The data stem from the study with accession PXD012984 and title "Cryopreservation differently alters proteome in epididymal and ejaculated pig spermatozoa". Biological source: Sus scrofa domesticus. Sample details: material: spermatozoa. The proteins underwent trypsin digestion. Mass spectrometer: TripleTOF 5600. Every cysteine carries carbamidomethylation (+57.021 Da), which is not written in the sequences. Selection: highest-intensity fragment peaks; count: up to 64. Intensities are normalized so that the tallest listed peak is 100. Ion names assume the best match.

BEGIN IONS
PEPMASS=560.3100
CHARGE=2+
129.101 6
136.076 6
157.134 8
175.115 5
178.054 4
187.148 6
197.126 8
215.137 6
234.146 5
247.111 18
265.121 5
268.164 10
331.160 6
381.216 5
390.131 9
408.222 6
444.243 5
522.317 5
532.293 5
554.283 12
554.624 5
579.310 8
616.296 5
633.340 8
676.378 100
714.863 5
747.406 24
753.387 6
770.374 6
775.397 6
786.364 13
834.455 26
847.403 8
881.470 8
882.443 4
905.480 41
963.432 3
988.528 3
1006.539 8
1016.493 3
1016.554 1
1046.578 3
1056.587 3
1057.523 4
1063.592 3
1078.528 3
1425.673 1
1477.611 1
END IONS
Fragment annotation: y6 (676.378); y7 (747.406); y8 (834.455); y9 (905.480); y10 (1006.539); b2 (215.137); b5 (444.243); y10-H2O (988.528); b2-H2O (197.126); b3-H2O (268.164); TASA internal (331.160); imm(Y) (136.076)
Peptide matches:
1) LTASAPGYLAR (high, 99%)
Chemical formula: C50H82N14O15 | Calculated monoisotopic mass: 1118.6084 Da | Precursor mass error: -2.6 ppm | Matched intensity: 54% | Backbone bonds with an ion: 5 of 10 | Measured neutral mass: 1118.605 Da | Residues whose order the peaks leave open: P6-R11